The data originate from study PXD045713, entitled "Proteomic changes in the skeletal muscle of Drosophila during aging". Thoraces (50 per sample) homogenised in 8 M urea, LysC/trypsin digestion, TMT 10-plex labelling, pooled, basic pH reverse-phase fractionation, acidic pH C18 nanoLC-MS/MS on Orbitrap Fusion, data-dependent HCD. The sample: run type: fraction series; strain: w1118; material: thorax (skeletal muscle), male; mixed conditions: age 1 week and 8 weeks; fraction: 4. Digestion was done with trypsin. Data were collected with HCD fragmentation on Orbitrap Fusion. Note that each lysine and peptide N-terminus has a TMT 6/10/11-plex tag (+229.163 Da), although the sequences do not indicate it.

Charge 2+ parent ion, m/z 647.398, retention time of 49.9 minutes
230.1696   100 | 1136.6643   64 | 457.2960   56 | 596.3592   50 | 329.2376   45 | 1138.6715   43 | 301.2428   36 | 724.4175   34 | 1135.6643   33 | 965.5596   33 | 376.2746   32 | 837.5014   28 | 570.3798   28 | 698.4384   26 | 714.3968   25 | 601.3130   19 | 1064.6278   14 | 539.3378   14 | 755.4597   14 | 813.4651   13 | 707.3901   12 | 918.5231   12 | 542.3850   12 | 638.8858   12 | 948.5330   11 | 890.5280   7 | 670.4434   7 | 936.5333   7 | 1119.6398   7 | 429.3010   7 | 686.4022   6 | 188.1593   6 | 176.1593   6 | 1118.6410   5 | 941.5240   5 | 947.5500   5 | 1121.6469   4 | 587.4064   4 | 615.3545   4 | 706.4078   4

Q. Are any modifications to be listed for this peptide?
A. No.

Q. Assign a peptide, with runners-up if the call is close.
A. VQLQGYK - secure, 99%

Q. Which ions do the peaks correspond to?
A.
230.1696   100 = intact tag | 1136.6643   64 = n/a | 457.2960   56 = b_2+ | 596.3592   50 = y_3+ | 329.2376   45 = b_1+ | 1138.6715   43 = n/a | 301.2428   36 = a_1+ | 724.4175   34 = y_4+ | 1135.6643   33 = n/a | 965.5596   33 = y_6+ | 376.2746   32 = y_1+ | 837.5014   28 = y_5+ | 570.3798   28 = b_3+ | 698.4384   26 = b_4+ | 714.3968   25 = n/a | 601.3130   19 = n/a | 1064.6278   14 = n/a | 539.3378   14 = y_2+ | 755.4597   14 = b_5+ | 813.4651   13 = n/a | 707.3901   12 = y_4-NH3+ | 918.5231   12 = b_6+ | 542.3850   12 = a_3+ | 638.8858   12 = p-NH3++ | 948.5330   11 = y_6-NH3+ | 890.5280   7 = a_6+ | 670.4434   7 = a_4+ | 936.5333   7 = n/a | 1119.6398   7 = n/a | 429.3010   7 = a_2+ | 686.4022   6 = n/a | 188.1593   6 = n/a | 176.1593   6 = n/a | 1118.6410   5 = n/a | 941.5240   5 = n/a | 947.5500   5 = n/a | 1121.6469   4 = n/a | 587.4064   4 = n/a | 615.3545   4 = n/a | 706.4078   4 = y_4-H2O+